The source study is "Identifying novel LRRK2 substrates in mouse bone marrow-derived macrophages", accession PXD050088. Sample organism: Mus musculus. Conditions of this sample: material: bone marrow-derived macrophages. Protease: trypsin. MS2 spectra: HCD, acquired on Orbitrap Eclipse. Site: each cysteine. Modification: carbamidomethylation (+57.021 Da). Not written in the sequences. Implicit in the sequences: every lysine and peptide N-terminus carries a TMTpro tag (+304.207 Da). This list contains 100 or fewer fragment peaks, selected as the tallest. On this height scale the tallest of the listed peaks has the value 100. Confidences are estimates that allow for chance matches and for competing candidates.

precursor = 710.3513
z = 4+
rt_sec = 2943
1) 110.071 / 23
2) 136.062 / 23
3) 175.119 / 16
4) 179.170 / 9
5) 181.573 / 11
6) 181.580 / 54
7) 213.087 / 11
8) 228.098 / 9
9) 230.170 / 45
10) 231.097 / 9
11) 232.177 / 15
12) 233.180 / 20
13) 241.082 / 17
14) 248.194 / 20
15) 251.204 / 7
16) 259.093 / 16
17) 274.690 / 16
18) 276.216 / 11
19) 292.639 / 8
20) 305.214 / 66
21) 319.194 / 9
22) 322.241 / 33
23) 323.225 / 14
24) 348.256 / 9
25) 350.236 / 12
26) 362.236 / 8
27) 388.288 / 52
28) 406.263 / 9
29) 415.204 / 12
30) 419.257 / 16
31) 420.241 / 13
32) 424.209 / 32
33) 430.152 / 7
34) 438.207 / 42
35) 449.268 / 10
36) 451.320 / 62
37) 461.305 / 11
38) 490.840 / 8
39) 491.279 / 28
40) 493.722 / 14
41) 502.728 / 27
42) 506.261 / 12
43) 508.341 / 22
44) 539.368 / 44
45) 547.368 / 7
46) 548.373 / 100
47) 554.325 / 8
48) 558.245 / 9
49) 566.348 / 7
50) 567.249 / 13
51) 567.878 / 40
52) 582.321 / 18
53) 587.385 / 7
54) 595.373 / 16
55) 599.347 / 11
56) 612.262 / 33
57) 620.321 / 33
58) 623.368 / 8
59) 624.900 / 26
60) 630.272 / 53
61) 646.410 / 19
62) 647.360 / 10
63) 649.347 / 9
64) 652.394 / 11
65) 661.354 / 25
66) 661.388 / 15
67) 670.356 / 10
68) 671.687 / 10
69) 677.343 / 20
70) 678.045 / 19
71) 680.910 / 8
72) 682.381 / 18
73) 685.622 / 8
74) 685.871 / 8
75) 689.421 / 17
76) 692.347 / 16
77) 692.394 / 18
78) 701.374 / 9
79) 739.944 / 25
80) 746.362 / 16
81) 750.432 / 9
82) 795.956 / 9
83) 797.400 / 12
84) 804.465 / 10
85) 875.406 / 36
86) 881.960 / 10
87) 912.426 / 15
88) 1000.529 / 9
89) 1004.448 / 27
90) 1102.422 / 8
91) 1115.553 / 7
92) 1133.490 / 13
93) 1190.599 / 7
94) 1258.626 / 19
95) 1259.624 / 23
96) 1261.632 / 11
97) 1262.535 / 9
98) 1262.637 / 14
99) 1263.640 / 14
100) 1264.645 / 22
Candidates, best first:
* GEEGS[Phospho]EEEETENGPKPK [0.99]
Formula: C98[13C]21H192N23[15N]6O47P
Theoretical neutral mass: 2837.3790 Da
Mass error: -1.0 ppm
Protein: RNA polymerase-associated protein CTR9 homolog (Ctr9, Q62018)
Residues: 966-982
Order not shown by the fragments: S5-E7
Peak identities: [(451.320, "y1 +K"), (548.373, "y2 +P"), (274.690, "y2++"), (490.840, "y3++ +K"), (539.368, "y4++ +P"), (567.878, "y5++ +G"), (624.900, "y6++ +N"), (689.421, "y7++ +E"), (739.944, "y8++ +T"), (804.465, "y9++ +E"), (362.236, "b1 +G"), (491.279, "b2 +E"), (620.321, "b3 +E"), (677.343, "b4 +G"), (1102.422, "b7 +S[Phospho]EE"), (680.910, "y7-NH3++"), (795.956, "y9-NH3++"), (746.362, "b5-H3PO4"), (875.406, "b6-H3PO4"), (1004.448, "b7-H3PO4"), (1133.490, "b8-H3PO4"), (1262.535, "b9-H3PO4"), (649.347, "a4"), (587.385, "int GPK"), (305.214, "whole tag")]